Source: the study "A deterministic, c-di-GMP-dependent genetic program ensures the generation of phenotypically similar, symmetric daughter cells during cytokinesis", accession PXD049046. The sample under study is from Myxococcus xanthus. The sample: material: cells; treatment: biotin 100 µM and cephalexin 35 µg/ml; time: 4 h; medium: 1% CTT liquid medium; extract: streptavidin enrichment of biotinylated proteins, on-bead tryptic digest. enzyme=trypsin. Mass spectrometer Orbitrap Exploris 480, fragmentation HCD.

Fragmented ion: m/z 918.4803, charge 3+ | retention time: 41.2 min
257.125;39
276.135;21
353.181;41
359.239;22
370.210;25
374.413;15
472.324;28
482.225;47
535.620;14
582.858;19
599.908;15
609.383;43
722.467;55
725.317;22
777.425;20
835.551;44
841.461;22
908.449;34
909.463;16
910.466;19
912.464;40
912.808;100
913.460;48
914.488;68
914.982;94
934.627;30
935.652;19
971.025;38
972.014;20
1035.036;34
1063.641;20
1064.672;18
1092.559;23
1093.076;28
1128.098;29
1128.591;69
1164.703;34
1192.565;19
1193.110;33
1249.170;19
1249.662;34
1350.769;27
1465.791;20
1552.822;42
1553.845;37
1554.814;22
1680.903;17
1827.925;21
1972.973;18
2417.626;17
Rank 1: QQLEADGAIFQSDADTEVILHLLAR
Estimated probability: 0.90
PTMs: none
Calculated mass: 2752.4032 Da
Error: +5.8 ppm
Explained intensity: 75%
Cleavages seen: 19 of 24
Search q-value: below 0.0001
Protein match: Amidophosphoribosyltransferase (purF, A0A7Y4MUX9)
Protein's organism: Myxococcus xanthus
Measured neutral mass: 2752.419 Da
Order not fixed by the main ion series: G7-A8, A14-D15, L23-R25
Explained peaks: y3 = 359.239 | y4 = 472.324 | y5 = 609.383 | y6 = 722.467 | y7 = 835.551 | y8 = 934.627 | y9 = 1063.641 | y10 = 1164.703 | y10^2+ = 582.858 | y12 = 1350.769 | y13 = 1465.791 | y14 = 1552.822 | y15 = 1680.903 | y16 = 1827.925 | y16^2+ = 914.488 | y17^2+ = 971.025 | y19^2+ = 1035.036 | y20^2+ = 1092.559 | y21^2+ = 1128.098 | y23^2+ = 1249.170 | b2 = 257.125 | b3 = 370.210 | b3-NH3 = 353.181 | b4-NH3 = 482.225 | b7-NH3 = 725.317 | b9-H2O = 908.449 | p-H2O^3+ = 912.464 | p-NH3^3+ = 912.808 | int(FQ) = 276.135 | y16^2+ M+1 = 914.982 | y21^2+ M+1 = 1128.591 | y23^2+ M+1 = 1249.662